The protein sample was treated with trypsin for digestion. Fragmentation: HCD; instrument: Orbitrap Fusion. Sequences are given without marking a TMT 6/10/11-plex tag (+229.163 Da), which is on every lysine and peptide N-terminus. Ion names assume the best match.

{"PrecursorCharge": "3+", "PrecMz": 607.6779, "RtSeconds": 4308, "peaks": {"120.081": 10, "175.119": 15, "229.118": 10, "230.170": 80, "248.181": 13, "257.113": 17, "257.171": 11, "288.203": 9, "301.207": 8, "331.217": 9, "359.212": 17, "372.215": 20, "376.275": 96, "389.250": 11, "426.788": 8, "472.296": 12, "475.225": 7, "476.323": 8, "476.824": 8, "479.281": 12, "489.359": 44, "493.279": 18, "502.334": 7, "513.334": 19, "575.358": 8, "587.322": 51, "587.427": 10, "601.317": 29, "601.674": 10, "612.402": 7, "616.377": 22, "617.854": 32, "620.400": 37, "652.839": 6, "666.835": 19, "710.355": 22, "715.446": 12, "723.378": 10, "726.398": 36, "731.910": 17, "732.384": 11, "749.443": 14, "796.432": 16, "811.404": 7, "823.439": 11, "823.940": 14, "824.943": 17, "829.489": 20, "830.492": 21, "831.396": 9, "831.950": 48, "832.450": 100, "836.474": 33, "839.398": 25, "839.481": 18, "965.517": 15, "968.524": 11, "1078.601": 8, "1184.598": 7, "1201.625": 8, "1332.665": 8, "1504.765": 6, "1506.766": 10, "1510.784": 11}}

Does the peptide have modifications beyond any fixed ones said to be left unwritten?
No modifications to list.

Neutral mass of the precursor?
Computed: 1820.012 Da. Method: (m/z − 1.00728) × 3.

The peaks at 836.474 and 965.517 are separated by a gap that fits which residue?
The residue mass of glutamate (E) is 129.043, which matches the gap of 129.043.

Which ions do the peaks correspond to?
mz,ion
376.275,y1
489.359,y2
620.400,y3
749.443,y4
836.474,y5
965.517,y6
1078.601,y7
617.854,y8^2
731.910,y10^2
359.212,b1
472.296,b2
587.322,b3
372.215,b4^2
493.279,b6^2
1201.625,b8
601.317,b8^2
1332.665,b9
666.835,b9^2
723.378,b10^2
726.398,b4-17
839.481,b5-17
968.524,b6-17
1184.598,b8-17
331.217,a1
601.674,prec-18^3
229.118,internal-LD
230.170,whole tag

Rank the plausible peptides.
#1 ELDRIESEMIK (prob. 0.99)

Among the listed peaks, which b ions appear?
b1, b2, b3, b4, b6, b8, b9 and b10.

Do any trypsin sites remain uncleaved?
Yes, 1; the enzyme did not cut after R4.